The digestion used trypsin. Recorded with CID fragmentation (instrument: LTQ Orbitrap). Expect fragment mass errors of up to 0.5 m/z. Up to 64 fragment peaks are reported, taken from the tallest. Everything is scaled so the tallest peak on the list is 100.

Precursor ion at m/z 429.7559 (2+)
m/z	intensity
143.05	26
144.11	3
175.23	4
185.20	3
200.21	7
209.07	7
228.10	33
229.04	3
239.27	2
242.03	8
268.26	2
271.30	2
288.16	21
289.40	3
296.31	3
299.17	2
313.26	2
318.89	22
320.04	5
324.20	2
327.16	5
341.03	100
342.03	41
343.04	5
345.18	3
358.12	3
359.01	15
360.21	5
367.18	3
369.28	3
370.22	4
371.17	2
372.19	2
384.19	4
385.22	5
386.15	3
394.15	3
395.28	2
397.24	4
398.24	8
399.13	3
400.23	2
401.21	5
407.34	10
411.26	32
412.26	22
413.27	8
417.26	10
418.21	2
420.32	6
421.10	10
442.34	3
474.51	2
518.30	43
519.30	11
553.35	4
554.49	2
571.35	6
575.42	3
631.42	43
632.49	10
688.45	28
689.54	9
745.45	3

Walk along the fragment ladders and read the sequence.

The precursor at m/z 429.7559 with charge 2+ has a neutral mass of 857.497 Da.

The y-ion series, read from the C-terminus, with a start of 19.018 (water plus a proton):
y1 175.23: +156.21 = R
y2 288.16: +112.93 = L/I
y3 417.26: +129.10 = E
y4 518.30: +101.04 = T
y5 631.42: +113.12 = L/I
y6 688.45: +57.03 = G
Difference between MH+ and the last y ion: 170.05 = L/I with the terminal +57.02

From the N-terminus, the b series, with one proton (1.007) as its origin:
b2 228.10: +227.09 = a gap that fits A + R, or K/Q + V, or L/I + N (order open)
b3 341.03: +112.93 = L/I
b4 442.34: +101.31 = T
b5 571.35: +129.01 = E
Last b -> MH+ - H2O (whole peptide): 269.14 = a gap that fits L/I + R (order open)

It matches [Carbamidomethyl]-LGLTEIR, which is 857.497 Da by calculation. Telling L from I takes more than these masses.

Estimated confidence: 0.90
Peak identities:
175.23: y1
288.16: y2
417.26: y3
518.30: y4
631.42: y5
688.45: y6
228.10: b2
341.03: b3
442.34: b4
571.35: b5
553.35: b5-H2O
143.05: a1
200.21: a2
313.26: a3
421.10: p-H2O++
418.21: y3 iso1
519.30: y4 iso1
632.49: y5 iso1
689.54: y6 iso1